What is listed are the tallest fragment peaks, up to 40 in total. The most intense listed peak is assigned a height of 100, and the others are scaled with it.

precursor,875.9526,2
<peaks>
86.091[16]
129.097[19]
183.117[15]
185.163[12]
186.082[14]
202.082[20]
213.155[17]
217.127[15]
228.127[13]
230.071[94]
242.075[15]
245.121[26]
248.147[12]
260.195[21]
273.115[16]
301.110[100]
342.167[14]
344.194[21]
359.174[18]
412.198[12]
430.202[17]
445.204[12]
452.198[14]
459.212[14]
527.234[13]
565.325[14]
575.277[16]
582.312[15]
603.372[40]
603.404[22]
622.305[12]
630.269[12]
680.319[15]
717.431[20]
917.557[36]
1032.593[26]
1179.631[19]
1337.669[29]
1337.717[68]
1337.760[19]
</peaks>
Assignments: 260.195 (y2); 717.431 (y6); 917.557 (y8); 1032.593 (y9); 1179.631 (y10); 1337.717 (y12); 301.110 (b3); 202.082 (a2); 273.115 (a3); 359.174 (internal NPF)
Proposed sequence: NDAIGTFDSLNPFVLK [0.90]
Theoretical neutral mass: 1749.8938 Da | Error: -1.8 ppm | Explained intensity: 37% | Bonds covered: 7 of 15 | Observed mass: 1749.891 Da

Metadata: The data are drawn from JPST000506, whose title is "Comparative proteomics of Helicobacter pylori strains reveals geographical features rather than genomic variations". Digested with trypsin.